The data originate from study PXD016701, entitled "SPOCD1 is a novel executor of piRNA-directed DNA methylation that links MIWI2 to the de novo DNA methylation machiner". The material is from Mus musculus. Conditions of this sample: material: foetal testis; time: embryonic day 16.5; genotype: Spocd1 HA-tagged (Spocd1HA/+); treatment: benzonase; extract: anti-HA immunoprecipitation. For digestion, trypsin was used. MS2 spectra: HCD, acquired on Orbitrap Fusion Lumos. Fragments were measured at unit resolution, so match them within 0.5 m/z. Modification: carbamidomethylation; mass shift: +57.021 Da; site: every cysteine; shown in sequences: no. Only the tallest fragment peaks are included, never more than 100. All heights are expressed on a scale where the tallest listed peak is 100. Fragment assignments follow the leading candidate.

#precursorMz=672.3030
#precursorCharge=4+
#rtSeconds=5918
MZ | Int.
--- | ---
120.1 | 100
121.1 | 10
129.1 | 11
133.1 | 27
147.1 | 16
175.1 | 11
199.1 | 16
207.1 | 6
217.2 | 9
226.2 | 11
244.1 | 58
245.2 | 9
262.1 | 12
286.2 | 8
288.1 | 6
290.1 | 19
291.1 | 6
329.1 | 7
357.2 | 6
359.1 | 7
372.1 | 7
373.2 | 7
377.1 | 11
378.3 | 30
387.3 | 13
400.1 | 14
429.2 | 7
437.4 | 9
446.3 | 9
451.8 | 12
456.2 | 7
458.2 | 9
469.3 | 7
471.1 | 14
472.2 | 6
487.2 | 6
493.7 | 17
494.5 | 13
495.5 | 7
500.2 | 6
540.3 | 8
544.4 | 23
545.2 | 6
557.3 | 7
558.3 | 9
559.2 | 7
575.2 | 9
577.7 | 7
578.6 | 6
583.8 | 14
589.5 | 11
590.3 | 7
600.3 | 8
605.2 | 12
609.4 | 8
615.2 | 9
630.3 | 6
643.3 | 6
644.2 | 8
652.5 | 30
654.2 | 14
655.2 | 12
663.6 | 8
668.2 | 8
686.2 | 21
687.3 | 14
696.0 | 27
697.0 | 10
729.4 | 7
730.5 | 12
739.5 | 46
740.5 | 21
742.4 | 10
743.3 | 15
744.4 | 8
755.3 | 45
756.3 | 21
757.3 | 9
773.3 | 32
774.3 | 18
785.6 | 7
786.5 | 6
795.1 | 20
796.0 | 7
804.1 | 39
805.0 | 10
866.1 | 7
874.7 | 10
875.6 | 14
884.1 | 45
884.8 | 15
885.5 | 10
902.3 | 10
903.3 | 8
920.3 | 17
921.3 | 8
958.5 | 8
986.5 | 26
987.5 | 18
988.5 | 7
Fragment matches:
- F immonium, 120.1
- y1, 147.1
- y2, 244.1
- y3, 357.2
- b4, 400.1
- y4, 458.2
- b5, 471.1
- y9²⁺, 544.4
- b6, 558.3
- y5 or b11²⁺, 605.2
- y11²⁺, 652.5
- b7-H2O, 668.2
- b7, 686.2
- y12²⁺, 696.0
- y13²⁺, 739.5
- y6, 742.4
- b8-H2O, 755.3
- b8, 773.3
- b8 isotope, 774.3
- y14²⁺, 804.1
- y15²⁺, 884.1
- b9-H2O, 902.3
- b9, 920.3
- b9 isotope, 921.3
- y8, 986.5
- y8 isotope, 987.5
Proposed peptide: APACASQSFCESSSETPFHFTLPK
Estimated probability: 98%
Chemical formula: C117H172N30O39S2 | Error: -0.4 ppm | Explained intensity: 46% | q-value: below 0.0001 | Neutral mass: 2685.183 Da | Stretches of unproven order: A1-C4, S14-E15, P17-F18, H19-F20